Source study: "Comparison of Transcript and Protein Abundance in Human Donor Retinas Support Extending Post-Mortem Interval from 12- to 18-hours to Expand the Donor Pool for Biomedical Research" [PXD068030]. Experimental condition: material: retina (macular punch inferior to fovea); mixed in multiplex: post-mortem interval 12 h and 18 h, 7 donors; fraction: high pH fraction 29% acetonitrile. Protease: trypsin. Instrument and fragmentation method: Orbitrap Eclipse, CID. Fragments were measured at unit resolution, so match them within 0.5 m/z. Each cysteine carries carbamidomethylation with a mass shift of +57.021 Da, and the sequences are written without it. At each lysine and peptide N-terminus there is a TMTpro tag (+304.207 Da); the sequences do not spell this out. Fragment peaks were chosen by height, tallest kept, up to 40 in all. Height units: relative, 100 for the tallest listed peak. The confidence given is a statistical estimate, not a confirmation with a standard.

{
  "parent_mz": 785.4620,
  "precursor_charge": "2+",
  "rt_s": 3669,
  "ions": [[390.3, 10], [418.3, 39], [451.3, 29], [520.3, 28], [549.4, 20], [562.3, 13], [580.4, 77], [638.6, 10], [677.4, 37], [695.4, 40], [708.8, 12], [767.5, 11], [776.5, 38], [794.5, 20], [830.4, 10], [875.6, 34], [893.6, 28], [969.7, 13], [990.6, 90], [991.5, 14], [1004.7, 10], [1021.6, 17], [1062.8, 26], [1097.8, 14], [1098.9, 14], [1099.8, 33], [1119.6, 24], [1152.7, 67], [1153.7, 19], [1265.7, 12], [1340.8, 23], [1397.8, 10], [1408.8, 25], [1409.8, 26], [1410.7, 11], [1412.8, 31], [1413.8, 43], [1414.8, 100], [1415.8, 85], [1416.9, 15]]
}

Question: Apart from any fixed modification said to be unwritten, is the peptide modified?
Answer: Modifications to report: none.

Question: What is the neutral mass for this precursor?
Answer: 1568.909 Da, obtained as 2 × (m/z − 1.00728).

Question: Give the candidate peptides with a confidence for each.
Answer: IMQVVDEK, probability 99%

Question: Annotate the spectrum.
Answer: 990.6 [b6], 580.4 [y2], 1152.7 [y7], 695.4 [y3], 418.3 [b1], 677.4 [b3], 875.6 [b5], 451.3 [y1], 893.6 [y5], 1119.6 [b7], 794.5 [y4], 549.4 [b2], 1153.7 [y7 isotope], 1021.6 [y6], 991.5 [b6 isotope], 562.3 [y2-H2O], 390.3 [a1], 1004.7 [y6-NH3]

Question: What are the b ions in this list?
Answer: b1, b2, b3, b5, b6 and b7.